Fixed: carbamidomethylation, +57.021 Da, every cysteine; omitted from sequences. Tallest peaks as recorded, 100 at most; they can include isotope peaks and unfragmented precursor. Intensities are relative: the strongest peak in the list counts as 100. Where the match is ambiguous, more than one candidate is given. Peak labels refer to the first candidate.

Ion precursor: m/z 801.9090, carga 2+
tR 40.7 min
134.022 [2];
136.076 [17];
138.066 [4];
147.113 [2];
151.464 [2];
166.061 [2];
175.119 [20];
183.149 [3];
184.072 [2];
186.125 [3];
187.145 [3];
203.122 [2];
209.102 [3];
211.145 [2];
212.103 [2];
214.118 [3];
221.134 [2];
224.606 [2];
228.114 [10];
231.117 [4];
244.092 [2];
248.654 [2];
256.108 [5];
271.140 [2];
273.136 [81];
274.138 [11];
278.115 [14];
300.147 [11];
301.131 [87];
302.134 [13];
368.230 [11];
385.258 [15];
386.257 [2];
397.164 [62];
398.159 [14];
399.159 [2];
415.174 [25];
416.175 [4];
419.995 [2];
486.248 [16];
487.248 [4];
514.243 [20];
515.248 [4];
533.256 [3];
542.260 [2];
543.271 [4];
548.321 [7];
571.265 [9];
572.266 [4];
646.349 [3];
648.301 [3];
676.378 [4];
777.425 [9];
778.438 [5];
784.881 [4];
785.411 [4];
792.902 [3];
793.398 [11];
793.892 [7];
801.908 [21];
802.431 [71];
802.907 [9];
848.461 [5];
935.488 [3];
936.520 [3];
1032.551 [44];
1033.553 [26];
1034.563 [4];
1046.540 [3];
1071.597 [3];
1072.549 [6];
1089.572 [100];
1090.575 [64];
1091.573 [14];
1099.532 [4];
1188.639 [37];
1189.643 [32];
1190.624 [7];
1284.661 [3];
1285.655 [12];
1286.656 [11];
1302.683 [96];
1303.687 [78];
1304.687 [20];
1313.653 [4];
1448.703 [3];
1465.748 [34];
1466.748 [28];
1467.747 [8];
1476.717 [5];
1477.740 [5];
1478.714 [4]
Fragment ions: y1+ +R (175.119); y3+ +PL (385.258); y4+ +Y (548.321); y5+ +Q (676.378); y6+ +T (777.425); y7+ +A (848.461); y9+ +PS (1032.551); y10+ +G (1089.572); y11+ +V (1188.639); y12+ +N (1302.683); y13+ +Y (1465.748); b2+ +HY (301.131); b3+ +N (415.174); b4+ +V (514.243); b5+ +G (571.265); y3-NH3+ (368.230); y10-NH3+ (1072.549); y12-NH3+ (1285.655); b3-H2O+ (397.164); a2+ (273.136); a4+ (486.248); a5+ (543.271); parent-H2O++ (792.902); parent-NH3++ (793.398); parent++ (801.908); int. PL-CO (183.149); int. NV-CO (186.125); int. PL (211.145); int. NV (214.118); int. NVG (271.140); int. YN (278.115); int. PSATQY (648.301); imm Y (136.076); a2+ M+1 (274.138); b2+ M+1 (302.134); b3+ M+1 (416.175); a4+ M+1 (487.248); b4+ M+1 (515.248); b5+ M+1 (572.266); parent-NH3++ M+1 (793.892); y9+ M+1 (1033.553); y9+ M+2 (1034.563); y10+ M+1 (1090.575); y10+ M+2 (1091.573); y11+ M+1 (1189.643); y12-NH3+ M+1 (1286.656); y12+ M+1 (1303.687); y12+ M+2 (1304.687); y13+ M+1 (1466.748); y13+ M+2 (1467.747)
Top hit: HYNVGPSATQYPLR (secure, 99%)
PTMs: none
Chemical formula: C72H107N21O21
Precursor mass error: +5.2 ppm
Share of listed intensity explained: 83%
Protein match: Fibronectin (FN1, A0A6J2CJR6)
Residues: 1042-1055
Residues whose order the peaks leave open: P6-S7, P12-L13

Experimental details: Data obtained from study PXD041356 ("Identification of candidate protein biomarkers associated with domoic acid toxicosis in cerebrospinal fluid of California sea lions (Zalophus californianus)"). Taxon: Zalophus californianus. Proteomics of cerebrospinal fluid from stranded California sea lions to find candidate biomarkers of domoic acid toxicosis. Animals were grouped as acute toxicosis (n=8), chronic toxicosis (n=19) or no toxicosis (n=13), with 40 post-mortem CSF samples analysed label-free. The sample: material: cerebrospinal fluid; setting: stranded animals in rehabilitation, collected post-mortem. Enzyme: trypsin. What were the spectra measured on? Orbitrap Fusion Lumos.